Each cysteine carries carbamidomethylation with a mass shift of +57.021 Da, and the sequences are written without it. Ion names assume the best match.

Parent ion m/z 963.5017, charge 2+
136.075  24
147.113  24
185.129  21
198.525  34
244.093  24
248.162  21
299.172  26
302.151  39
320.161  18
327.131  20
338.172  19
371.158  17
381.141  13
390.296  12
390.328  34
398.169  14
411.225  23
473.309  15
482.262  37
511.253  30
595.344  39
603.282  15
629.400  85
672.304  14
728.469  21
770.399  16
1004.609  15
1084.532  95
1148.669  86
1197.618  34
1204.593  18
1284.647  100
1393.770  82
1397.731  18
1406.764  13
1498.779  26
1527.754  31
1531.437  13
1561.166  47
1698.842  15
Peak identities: imm(Y) 136.08; y1 147.11; b2 185.13; int NE 244.09; y2 248.16; b3 299.17; y3 411.23; y4 482.26; b5-H2O 511.25; y5 595.34; y9 1084.53; y10 1197.62; y11 1284.65; y12 1397.73; y13 1498.78
Best candidate: IANETISLSECILAYTK, 99%
Precursor mass error: +3.8 ppm
Share of listed intensity explained: 43%
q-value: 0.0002
Neutral mass: 1924.989 Da
Order not fixed by the main ion series: I1-A2, S9-I12

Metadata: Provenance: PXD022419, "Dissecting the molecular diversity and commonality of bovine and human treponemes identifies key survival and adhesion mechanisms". Sample details: organism: Treponema phagedenis; material: cell pellet. The peptides result from digestion with trypsin. Mass spectrometer: Q Exactive.